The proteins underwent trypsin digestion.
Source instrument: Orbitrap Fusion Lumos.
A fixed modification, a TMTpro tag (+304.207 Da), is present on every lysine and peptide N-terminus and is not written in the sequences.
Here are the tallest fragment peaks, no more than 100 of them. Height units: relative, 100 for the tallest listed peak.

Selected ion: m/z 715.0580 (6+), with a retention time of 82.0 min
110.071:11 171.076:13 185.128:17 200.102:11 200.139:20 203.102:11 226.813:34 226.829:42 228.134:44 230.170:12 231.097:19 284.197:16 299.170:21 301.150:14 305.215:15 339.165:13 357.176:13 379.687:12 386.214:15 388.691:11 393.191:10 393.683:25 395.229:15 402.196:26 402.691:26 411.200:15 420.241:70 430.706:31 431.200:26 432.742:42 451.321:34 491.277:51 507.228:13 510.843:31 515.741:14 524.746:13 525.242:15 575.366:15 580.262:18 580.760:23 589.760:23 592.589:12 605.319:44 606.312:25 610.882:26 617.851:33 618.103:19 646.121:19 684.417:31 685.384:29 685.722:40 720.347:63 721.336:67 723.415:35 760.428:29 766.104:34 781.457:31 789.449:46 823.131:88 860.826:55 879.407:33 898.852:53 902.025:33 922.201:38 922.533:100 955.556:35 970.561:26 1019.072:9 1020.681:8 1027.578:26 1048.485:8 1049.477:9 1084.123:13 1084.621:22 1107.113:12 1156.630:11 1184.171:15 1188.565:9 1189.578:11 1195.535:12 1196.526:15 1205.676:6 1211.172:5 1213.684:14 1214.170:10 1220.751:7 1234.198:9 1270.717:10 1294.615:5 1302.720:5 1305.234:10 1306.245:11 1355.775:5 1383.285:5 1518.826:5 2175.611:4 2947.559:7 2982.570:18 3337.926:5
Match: DANDTGSTEVQVALLTAQINHLQGHFAEHKK
How sure: 99%
PTMs: only the fixed ones | Formula: C169[13C]21H305N47[15N]6O58 | Calculated monoisotopic mass: 4284.3073 Da | Share of listed intensity explained: 48% | Bonds covered: 20 of 30 | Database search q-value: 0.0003 | Neutral mass: 4284.304 Da
Peak identities: 451.321: y1, 1020.681: y3, 510.843: y3^2+, 575.366: y4^2+, 1220.751: y5, 610.882: y5^2+, 684.417: y6^2+, 781.457: y8^2+, 902.025: y10^2+, 970.561: y11^2+, 1027.578: y12^2+, 685.384: y12^3+, 1084.123: y13^2+, 789.449: y15^3+, 1234.198: y16^2+, 823.131: y16^3+, 860.826: y17^3+, 922.201: y19^3+, 420.241: b1, 491.277: b2, 605.319: b3, 720.347: b4, 1195.535: b9, 1294.615: b10, 1019.072: y12-NH3^2+, 1048.485: b8-H2O, 1049.477: b8-NH3, 284.197: internal VAL, 299.170: internal QVA, 301.150: internal TAQ, 339.165: internal EVQ-H2O, 357.176: internal EVQ, 110.071: immonium H, 305.215: whole tag, 685.722: y12^3+ M+1, 922.533: y19^3+ M+1, 1084.621: y13^2+ M+1